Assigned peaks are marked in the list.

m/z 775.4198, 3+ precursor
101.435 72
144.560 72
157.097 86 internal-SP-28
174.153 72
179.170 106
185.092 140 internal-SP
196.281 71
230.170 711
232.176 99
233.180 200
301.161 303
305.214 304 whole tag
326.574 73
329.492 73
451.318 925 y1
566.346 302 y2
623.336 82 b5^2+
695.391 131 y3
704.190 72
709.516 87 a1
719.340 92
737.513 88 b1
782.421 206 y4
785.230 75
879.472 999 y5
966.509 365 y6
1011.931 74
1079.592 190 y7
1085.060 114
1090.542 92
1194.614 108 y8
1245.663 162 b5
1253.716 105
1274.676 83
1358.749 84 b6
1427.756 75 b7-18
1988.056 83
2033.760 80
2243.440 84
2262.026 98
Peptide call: [+304.2071]-K[+304.2071]YDDDISPSEDK[+304.2071] (firm)
Modifications: a TMTpro tag on the N-terminus, a TMTpro tag on K1 and a TMTpro tag on K12
Theoretical neutral mass: 2323.2365 Da
Share of listed intensity explained: 60%
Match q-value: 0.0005
Protein: Kinesin light chain 1 (KLC1, Q07866)
Protein positions: 156-167
Taxon: Homo sapiens
Precursor neutral mass: 2323.238 Da

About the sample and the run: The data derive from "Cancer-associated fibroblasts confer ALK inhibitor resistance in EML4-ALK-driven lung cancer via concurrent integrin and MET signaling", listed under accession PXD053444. Origin (species): Homo sapiens. Experimental condition: run type: fraction series; extract: whole proteome (no phospho-enrichment); tmt channels: vehicle (DMSO) or ALK inhibitor (AL1), monoculture or coculture with fibroblasts, 4 replicates each; fraction: 11. Proteins were proteolysed with trypsin. Acquisition: HCD on Q Exactive.